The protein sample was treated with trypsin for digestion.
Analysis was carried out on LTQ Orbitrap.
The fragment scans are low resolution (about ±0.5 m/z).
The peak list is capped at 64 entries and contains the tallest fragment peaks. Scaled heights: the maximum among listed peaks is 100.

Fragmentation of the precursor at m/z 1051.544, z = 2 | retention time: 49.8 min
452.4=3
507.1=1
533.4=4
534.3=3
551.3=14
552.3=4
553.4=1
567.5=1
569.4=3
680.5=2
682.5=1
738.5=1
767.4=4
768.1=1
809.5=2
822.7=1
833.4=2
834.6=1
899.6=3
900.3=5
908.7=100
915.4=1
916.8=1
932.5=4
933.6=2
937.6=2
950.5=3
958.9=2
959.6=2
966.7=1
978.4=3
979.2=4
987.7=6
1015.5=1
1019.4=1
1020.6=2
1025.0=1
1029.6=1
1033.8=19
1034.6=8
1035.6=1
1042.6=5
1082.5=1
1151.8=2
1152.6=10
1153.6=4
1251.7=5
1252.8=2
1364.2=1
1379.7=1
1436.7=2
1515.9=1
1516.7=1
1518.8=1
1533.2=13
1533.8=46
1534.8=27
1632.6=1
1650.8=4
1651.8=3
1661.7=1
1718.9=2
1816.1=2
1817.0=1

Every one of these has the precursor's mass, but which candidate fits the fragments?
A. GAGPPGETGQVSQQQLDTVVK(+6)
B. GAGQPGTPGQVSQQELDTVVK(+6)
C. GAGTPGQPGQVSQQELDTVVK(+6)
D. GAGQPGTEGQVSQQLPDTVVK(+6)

C; GAGTPGQPGQVSQQELDTVVK(+6).

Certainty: 0.99
Annotated peaks:
452.4  y4
551.3  b7-H2O
569.4  b7
767.4  y14++
809.5  y7
899.6  y17-H2O++
908.7  y17++
932.5  b11-H2O
933.6  b11-H2O M+1
950.5  b11
958.9  y18++
987.7  y19++
1042.6  precursor-H2O++
1152.6  y10
1153.6  y10 M+1
1251.7  y11
1252.8  y11 M+1
1533.8  y14
1534.8  y14 M+1
1650.8  b17
1651.8  b17 M+1
1718.9  y16
1816.1  y17
1817.0  y17 M+1